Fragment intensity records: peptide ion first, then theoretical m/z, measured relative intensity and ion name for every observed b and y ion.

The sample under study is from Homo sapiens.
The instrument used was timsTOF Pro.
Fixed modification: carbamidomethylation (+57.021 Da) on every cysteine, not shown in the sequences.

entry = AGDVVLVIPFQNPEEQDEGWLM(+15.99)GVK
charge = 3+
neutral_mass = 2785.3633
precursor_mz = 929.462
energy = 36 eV
1647.732, 34 = y14
1307.594, 6 = y11
1253.689, 13 = b12
1178.551, 24 = y10
1173.078, 31 = y20^2
1139.646, 23 = b11
1116.536, 22 = y19^2
1067.001, 68 = y18^2
1050.492, 29 = y9
1011.587, 6 = b10
1010.459, 94 = y17^2
961.933, 28 = y16^2
935.466, 25 = y8
824.370, 40 = y14^2
806.423, 36 = y7
767.466, 84 = b8
767.348, 42 = y13^2
749.401, 37 = y6
654.382, 100 = b7
654.300, 31 = y11^2
563.322, 31 = y5
555.314, 85 = b6
450.238, 61 = y4
442.230, 65 = b5
343.161, 44 = b4
303.203, 28 = y3
246.181, 59 = y2
244.093, 50 = b3
//

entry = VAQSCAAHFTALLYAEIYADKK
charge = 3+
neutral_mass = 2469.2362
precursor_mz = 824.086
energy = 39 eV
1326.730, 9 = y11
1257.604, 47 = b12
1213.646, 58 = y10
1186.091, 67 = y21^2
1150.573, 68 = y20^2
1144.520, 57 = b11
1100.562, 78 = y9
1086.543, 79 = y19^2
1073.483, 39 = b10
1043.027, 45 = y18^2
972.436, 9 = b9
963.012, 64 = y17^2
937.499, 93 = y8
927.493, 47 = y16^2
891.975, 65 = y15^2
867.419, 74 = b16^2
866.462, 41 = y7
825.367, 100 = b8
823.445, 65 = y14^2
802.898, 72 = b15^2
767.380, 43 = b14^2
737.419, 53 = y6
685.848, 44 = b13^2
629.306, 78 = b12^2
624.335, 99 = y5
617.271, 48 = b6
607.327, 22 = y10^2
572.764, 89 = b11^2
550.785, 45 = y9^2
546.234, 67 = b5
537.245, 81 = b10^2
461.272, 76 = y4
433.735, 52 = y7^2
390.235, 44 = y3
386.203, 68 = b4
299.171, 54 = b3
275.208, 68 = y2
//

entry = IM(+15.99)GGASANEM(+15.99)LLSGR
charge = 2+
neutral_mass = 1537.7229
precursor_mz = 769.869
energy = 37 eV
1278.611, 22 = y13
1164.568, 31 = y11
1107.481, 19 = b11
1093.531, 26 = y10
1006.499, 42 = y9
935.461, 8 = y8
821.419, 29 = y7
718.319, 40 = b8
692.376, 47 = y6
604.276, 19 = b7
545.341, 49 = y5
533.239, 24 = b6
446.207, 8 = b5
432.257, 60 = y4
375.170, 47 = b4
319.172, 100 = y3
318.148, 66 = b3
261.127, 39 = b2
232.140, 40 = y2
//

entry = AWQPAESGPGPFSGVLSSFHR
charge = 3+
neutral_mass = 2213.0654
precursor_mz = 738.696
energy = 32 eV
1444.733, 7 = y14
1387.712, 10 = y13
1290.659, 6 = y12
1233.637, 17 = y11
1136.585, 11 = y10
989.516, 20 = y9
981.442, 11 = b10
978.982, 11 = y19^2
914.952, 100 = y18^2
902.484, 15 = y8
866.426, 16 = y17^2
845.463, 16 = y7
830.908, 13 = y16^2
827.368, 17 = b8
770.347, 13 = b7
766.386, 23 = y15^2
746.394, 44 = y6
722.870, 29 = y14^2
694.359, 25 = y13^2
683.315, 6 = b6
645.833, 19 = y12^2
633.310, 41 = y5
617.322, 16 = y11^2
568.796, 17 = y10^2
554.272, 25 = b5
546.278, 31 = y4
495.262, 17 = y9^2
483.235, 29 = b4
459.246, 12 = y3
451.746, 21 = y8^2
386.182, 63 = b3
373.701, 8 = y6^2
258.124, 33 = b2
230.127, 3 = y3^2
//

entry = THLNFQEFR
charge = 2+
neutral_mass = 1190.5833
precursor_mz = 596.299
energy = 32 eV
1090.543, 7 = y8
953.484, 100 = y7
870.410, 11 = b7
840.400, 69 = y6
741.368, 13 = b6
726.357, 37 = y5
613.309, 7 = b5
579.289, 32 = y4
466.241, 12 = b4
451.230, 41 = y3
352.198, 22 = b3
322.187, 23 = y2
239.114, 72 = b2
//

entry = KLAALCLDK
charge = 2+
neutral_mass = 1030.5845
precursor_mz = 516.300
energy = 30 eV
903.497, 100 = y8
885.486, 40 = b8
790.413, 48 = y7
770.459, 14 = b7
719.376, 66 = y6
648.339, 50 = y5
535.254, 61 = y4
497.345, 40 = b5
384.261, 78 = b4
375.224, 24 = y3
//

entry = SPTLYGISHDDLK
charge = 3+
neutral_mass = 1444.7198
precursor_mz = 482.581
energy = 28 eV
1047.510, 80 = y9
884.447, 43 = y8
827.426, 59 = y7
714.342, 57 = y6
650.314, 49 = b12^2
627.310, 76 = y5
580.801, 21 = y10^2
524.259, 100 = y9^2
490.251, 61 = y4
442.727, 51 = y8^2
414.217, 41 = y7^2
375.224, 54 = y3
286.140, 82 = b3
260.197, 63 = y2
//

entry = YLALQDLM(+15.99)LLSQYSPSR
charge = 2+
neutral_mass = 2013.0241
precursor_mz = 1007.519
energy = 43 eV
1553.763, 17 = y13
1425.704, 12 = y12
1405.740, 20 = b12
1310.677, 4 = y11
1277.681, 18 = b11
1197.593, 20 = y10
1190.649, 4 = b10
1077.565, 10 = b9
1050.558, 38 = y9
964.481, 18 = b8
937.474, 38 = y8
824.390, 58 = y7
817.445, 4 = b7
737.358, 22 = y6
704.361, 28 = b6
609.299, 56 = y5
589.334, 37 = b5
461.276, 18 = b4
446.236, 100 = y4
359.204, 48 = y3
348.192, 51 = b3
277.155, 29 = b2
//

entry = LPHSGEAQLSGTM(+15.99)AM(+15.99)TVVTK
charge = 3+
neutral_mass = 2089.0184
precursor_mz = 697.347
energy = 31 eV
1157.554, 15 = y11
1077.532, 19 = b11
1070.522, 33 = y10
1013.501, 15 = y9
972.464, 19 = b19^2
933.479, 6 = b9
912.453, 23 = y8
820.395, 39 = b8
765.417, 48 = y7
694.380, 11 = y6
692.336, 100 = b7
635.823, 30 = y12^2
621.299, 37 = b6
579.281, 26 = y11^2
547.345, 14 = y5
539.270, 28 = b11^2
535.765, 15 = y10^2
507.254, 28 = y9^2
467.243, 28 = b9^2
456.730, 52 = y8^2
446.297, 11 = y4
435.235, 29 = b4
410.701, 87 = b8^2
347.229, 35 = y3
311.153, 49 = b6^2
//

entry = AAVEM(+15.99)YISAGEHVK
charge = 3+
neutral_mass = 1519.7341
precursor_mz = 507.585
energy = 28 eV
1003.521, 13 = y9
840.457, 80 = y8
727.373, 87 = y7
689.837, 66 = y12^2
640.341, 25 = y6
569.304, 46 = y5
518.228, 100 = b5
383.240, 16 = y3
246.181, 67 = y2
242.150, 30 = b3
//

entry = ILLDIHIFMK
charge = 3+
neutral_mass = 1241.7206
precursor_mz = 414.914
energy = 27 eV
903.476, 22 = y7
788.449, 45 = y6
675.365, 50 = y5
568.370, 8 = b5
548.815, 37 = b9^2
538.306, 31 = y4
425.222, 100 = y3
278.153, 66 = y2
//

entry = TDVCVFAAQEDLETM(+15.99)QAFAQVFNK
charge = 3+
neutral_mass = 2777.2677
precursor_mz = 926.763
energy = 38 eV
1052.552, 10 = y9
993.467, 52 = y17^2
992.451, 20 = b9
957.949, 49 = y16^2
924.494, 40 = y8
893.919, 43 = y15^2
864.392, 28 = b8
853.457, 62 = y7
793.355, 57 = b7
722.318, 74 = b6
706.388, 50 = y6
650.821, 53 = y11^2
635.351, 26 = y5
575.249, 50 = b5
507.293, 100 = y4
476.181, 23 = b4
408.224, 71 = y3
//